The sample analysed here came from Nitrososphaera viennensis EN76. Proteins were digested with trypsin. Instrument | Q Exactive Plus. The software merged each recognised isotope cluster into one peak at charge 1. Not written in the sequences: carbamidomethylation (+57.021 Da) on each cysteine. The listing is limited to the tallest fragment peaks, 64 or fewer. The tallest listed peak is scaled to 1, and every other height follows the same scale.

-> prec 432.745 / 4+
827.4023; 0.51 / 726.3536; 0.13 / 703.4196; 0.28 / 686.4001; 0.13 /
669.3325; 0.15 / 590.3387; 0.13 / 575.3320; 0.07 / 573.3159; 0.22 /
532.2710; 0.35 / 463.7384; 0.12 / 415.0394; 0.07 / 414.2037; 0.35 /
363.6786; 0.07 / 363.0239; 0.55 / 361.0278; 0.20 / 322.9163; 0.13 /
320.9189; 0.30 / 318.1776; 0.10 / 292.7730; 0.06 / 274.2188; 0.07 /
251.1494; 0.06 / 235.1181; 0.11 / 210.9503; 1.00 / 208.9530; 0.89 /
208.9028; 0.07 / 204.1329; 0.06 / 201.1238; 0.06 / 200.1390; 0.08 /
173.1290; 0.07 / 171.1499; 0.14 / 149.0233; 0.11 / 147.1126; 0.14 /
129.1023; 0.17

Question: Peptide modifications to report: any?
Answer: Nope.

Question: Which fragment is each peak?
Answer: 147.1126: y1 +K, 204.1329: y2 +G, 318.1776: y3 +N, 532.2710: y5 +VD, 669.3325: y6 +H, 726.3536: y7 +G, 363.6786: y7++, 827.4023: y8 +T, 414.2037: y8++, 463.7384: y9++ +V, 590.3387: b5, 703.4196: b6 +I, 129.1023: y1-H2O, 573.3159: b5-NH3, 686.4001: b6-NH3, 575.3320: int(PHLNI)

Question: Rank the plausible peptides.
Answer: KPHLNIVVTGHVDNGK (confident)

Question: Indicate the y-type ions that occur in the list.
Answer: y1, y2, y3, y5, y6, y7, y8 and y9.